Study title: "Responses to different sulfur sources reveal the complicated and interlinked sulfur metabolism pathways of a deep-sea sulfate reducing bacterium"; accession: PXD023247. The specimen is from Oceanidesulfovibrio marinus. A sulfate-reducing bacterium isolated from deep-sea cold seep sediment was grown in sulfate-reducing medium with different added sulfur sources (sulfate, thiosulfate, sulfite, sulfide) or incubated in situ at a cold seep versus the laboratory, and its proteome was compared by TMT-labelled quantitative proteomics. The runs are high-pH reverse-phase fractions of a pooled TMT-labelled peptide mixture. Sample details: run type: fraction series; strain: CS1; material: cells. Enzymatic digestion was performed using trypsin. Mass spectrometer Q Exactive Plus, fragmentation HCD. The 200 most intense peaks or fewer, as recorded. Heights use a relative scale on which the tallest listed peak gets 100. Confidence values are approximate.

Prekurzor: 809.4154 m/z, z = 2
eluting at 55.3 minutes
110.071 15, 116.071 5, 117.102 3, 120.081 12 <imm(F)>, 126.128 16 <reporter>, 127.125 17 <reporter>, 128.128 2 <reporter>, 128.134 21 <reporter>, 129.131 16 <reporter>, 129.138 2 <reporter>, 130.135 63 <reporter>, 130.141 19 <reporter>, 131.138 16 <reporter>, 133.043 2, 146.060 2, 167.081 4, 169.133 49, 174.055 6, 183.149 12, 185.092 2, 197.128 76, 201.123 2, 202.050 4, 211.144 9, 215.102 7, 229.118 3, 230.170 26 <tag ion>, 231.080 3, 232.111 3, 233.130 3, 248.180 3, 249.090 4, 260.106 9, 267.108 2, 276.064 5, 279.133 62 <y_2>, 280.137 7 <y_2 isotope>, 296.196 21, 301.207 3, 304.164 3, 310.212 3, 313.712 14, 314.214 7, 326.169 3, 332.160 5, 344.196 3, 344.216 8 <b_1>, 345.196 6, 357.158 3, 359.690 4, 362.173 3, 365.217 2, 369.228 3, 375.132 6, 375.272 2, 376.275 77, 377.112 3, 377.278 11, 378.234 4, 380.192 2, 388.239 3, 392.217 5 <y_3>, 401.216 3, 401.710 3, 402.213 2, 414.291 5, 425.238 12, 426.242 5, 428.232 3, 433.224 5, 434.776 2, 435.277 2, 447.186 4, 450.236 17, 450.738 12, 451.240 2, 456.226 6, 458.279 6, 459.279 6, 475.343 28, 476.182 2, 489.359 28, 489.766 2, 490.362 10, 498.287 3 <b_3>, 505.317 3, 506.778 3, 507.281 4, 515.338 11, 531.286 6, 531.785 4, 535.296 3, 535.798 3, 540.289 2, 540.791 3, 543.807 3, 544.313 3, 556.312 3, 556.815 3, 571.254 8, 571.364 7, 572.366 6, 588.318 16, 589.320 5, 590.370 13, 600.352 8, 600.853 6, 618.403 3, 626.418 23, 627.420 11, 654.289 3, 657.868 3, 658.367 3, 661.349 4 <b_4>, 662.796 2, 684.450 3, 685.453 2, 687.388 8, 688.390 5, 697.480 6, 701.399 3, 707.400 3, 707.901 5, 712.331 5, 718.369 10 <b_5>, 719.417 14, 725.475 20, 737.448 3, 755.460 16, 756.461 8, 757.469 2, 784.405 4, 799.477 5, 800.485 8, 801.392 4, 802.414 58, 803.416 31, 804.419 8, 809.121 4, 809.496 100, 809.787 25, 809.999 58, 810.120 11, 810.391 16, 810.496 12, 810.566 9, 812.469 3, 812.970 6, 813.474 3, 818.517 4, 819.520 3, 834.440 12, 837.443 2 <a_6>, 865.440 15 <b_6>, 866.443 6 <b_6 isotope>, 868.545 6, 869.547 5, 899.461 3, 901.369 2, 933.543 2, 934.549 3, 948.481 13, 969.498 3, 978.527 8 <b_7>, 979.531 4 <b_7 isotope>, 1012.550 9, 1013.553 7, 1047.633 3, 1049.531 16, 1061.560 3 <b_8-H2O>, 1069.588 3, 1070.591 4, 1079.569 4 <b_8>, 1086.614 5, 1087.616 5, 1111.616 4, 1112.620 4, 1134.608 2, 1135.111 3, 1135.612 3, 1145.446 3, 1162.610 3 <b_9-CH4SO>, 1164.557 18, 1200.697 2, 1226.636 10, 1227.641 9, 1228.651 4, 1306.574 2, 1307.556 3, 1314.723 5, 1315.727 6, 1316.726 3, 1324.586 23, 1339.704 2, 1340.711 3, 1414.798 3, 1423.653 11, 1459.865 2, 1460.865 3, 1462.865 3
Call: [TMT6plex]-NPGYGFITM[Oxidation]LPY [probable]
Chemical formula: C74[13C]4H113N14[15N]O20S
Precursor error: +3.1 ppm
Intensity explained: 19%
Cleavages seen: 9 of 11
Observed mass: 1616.816 Da